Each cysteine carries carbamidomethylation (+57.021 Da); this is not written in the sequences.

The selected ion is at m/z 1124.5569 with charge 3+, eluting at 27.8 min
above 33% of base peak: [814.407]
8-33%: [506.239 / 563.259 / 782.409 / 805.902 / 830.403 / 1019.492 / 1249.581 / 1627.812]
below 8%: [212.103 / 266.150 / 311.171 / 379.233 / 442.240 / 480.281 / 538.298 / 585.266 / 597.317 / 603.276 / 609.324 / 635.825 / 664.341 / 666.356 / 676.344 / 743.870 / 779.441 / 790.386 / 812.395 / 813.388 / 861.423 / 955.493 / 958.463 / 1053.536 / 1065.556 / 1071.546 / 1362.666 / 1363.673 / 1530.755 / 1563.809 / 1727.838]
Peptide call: EYPNVNIQIQAAGSSTAPPALTEGTANLGPM(ox)SR
Certainty: fairly confident, 90%
Competing matches: none
Modifications: oxidation on M31
Formula: C143H231N41O51S
Calculated mass: 3370.6463 Da
Share of listed intensity explained: 90%
Bond coverage: 14 of 32
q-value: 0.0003
Observed mass: 3370.649 Da
Order not fixed by the main ion series: E1-V5, N6-I7, Q10-A17, P19-A20, T22-E23, G24-T25, P30-R33
Peaks accounted for: 506.239 (y4); 563.259 (y5); 676.344 (y6); 790.386 (y7); 861.423 (y8); 1019.492 (y10); 1249.581 (y12); 1362.666 (y13); 1530.755 (y15); 1627.812 (y16); 814.407 (y16++); 603.276 (b5); 830.403 (b7); 958.463 (b8); 1071.546 (b9); 442.240 (y4-CH4SO); 955.493 (y10-CH4SO); 1563.809 (y16-CH4SO); 782.409 (y16-CH4SO++); 805.902 (y16-NH3++); 585.266 (b5-H2O); 812.395 (b7-H2O); 1053.536 (b9-H2O); 212.103 (internal PN); 266.150 (internal APP); 311.171 (internal PNV); 379.233 (internal PPAL); 480.281 (internal PPALT); 538.298 (internal PNVNI); 609.324 (internal PPALTE); 666.356 (internal PNVNIQ); 1363.673 (y13 iso1)

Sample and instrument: Proteolysis: trypsin. Instrument for these spectra: Orbitrap Astral.